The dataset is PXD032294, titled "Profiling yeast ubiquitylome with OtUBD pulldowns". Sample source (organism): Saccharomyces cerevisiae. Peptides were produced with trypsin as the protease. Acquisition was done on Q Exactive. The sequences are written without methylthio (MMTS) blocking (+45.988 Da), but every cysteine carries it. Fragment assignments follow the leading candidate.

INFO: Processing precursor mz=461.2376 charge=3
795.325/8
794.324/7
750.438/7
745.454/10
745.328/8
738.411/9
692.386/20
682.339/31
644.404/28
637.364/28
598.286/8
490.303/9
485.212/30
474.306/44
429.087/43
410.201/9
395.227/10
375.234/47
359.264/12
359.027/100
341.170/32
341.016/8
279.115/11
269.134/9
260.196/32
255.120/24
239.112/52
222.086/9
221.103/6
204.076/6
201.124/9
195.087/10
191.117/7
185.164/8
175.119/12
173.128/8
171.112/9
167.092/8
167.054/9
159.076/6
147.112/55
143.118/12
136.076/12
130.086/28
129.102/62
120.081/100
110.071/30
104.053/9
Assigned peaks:
y1 +K 147.112
y2 +L 260.196
y3 +V 359.264
y4 +M 490.303
b4 485.212
b6 +LM[+15.9949] 745.328
y1-H2O 129.102
y1-NH3 130.086
a2 191.117
immonium M 104.053
immonium H 110.071
immonium F 120.081
Candidate: AFHELM[+15.9949]FMVLK - 0.99
PTMs: oxidation on M6 | Calculated mass: 1380.6934 Da | Precursor error: -1.8 ppm | Matched intensity: 36% | Bond coverage: 6 of 10 | From protein: Nucleolar complex protein 2 (NOC2, P39744) | Organism: Saccharomyces cerevisiae